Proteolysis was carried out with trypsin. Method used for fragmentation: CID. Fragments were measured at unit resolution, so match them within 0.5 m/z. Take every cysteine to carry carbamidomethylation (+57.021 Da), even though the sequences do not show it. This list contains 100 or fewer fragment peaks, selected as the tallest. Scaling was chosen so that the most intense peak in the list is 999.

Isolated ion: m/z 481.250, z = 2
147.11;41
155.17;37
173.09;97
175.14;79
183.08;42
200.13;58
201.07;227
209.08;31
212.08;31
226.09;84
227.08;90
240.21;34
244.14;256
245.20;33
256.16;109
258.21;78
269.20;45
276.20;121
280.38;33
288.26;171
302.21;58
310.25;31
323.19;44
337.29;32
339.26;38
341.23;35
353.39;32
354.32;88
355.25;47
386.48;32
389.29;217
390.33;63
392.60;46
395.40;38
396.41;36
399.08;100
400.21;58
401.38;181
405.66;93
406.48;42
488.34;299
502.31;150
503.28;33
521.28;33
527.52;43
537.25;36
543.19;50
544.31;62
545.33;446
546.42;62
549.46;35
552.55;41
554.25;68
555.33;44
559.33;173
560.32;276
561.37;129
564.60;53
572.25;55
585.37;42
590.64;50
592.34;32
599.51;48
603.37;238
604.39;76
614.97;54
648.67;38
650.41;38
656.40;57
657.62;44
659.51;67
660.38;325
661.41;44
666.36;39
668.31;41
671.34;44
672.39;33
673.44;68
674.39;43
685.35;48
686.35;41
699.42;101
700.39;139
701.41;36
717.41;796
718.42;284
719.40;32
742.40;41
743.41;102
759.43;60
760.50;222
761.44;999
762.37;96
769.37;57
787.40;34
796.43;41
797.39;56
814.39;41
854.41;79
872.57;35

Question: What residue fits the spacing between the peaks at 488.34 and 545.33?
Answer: The separation is 56.99, consistent with glycine (G) at residue mass 57.02.

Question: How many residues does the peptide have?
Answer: 9 residues in total.

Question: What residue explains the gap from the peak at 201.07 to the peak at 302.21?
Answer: Delta = 101.14; match: threonine (T) (residue mass 101.05).

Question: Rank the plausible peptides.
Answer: AETDGSILR
Chance of being right: 99%
Other contenders: none close

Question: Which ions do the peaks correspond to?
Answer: y1 at 175.14, y2 at 288.26, y3 at 401.38, y4 at 488.34, y5 at 545.33, y6 at 660.38, y7 at 761.44, b2 at 201.07, b3 at 302.21, b8 at 787.40, y7-18 at 743.41, b2-18 at 183.08, b4-18 at 399.08, b6-18 at 543.19, b7-18 at 656.40, b8-18 at 769.37, a2 at 173.09, y5 M+1 at 546.42, y6 M+1 at 661.41, y7 M+1 at 762.37